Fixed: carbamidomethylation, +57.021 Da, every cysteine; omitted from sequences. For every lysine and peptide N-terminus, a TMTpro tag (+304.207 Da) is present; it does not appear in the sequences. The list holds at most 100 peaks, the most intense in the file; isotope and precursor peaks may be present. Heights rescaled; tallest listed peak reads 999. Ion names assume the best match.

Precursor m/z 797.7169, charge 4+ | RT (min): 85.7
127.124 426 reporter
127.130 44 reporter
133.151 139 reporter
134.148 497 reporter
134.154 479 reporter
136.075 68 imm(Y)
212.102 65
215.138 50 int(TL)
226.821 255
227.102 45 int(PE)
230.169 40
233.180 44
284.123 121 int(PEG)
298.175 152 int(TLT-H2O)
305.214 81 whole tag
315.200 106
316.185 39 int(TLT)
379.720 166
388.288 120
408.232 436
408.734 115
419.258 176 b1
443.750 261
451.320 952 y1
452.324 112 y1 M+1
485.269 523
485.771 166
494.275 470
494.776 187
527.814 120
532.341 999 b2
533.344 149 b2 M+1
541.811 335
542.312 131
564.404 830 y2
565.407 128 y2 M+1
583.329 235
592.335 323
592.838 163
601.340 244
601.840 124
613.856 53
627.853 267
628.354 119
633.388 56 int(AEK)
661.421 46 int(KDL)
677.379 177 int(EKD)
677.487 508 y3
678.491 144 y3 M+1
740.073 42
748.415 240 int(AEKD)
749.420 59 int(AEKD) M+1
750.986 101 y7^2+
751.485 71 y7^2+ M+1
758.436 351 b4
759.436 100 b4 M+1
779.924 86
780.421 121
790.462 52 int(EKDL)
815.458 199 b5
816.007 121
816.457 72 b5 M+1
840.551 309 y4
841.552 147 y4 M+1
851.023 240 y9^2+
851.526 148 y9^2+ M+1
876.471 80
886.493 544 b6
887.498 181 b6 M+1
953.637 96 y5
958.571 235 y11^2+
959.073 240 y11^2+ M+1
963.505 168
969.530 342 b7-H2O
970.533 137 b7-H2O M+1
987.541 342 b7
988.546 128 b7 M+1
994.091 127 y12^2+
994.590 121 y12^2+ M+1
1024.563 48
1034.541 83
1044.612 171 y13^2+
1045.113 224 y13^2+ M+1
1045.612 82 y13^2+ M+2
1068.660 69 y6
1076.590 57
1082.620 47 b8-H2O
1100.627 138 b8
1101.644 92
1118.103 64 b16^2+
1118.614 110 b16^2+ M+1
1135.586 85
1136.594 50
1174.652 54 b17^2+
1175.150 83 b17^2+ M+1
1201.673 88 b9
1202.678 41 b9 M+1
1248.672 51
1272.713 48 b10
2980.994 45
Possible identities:
1) NLPEGATLTASQAEKDLYLLK, probability 0.99
PTMs: only the fixed ones
Error: +2.0 ppm
Explained intensity: 66%
Bond coverage: 17 of 20
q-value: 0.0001
Source protein: Lipoprotein (Bd0415, Q6MQP5)
Location: 123-143
Organism: Bdellovibrio bacteriovorus

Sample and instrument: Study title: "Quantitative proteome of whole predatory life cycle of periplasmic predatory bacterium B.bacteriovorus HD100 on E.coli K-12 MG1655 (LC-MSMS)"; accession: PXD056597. Source species: Bdellovibrio bacteriovorus HD100. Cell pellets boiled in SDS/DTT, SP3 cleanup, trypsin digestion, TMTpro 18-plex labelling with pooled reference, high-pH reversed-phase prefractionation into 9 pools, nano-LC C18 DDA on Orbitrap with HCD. Protease: trypsin. Instrument used: Orbitrap Fusion Lumos.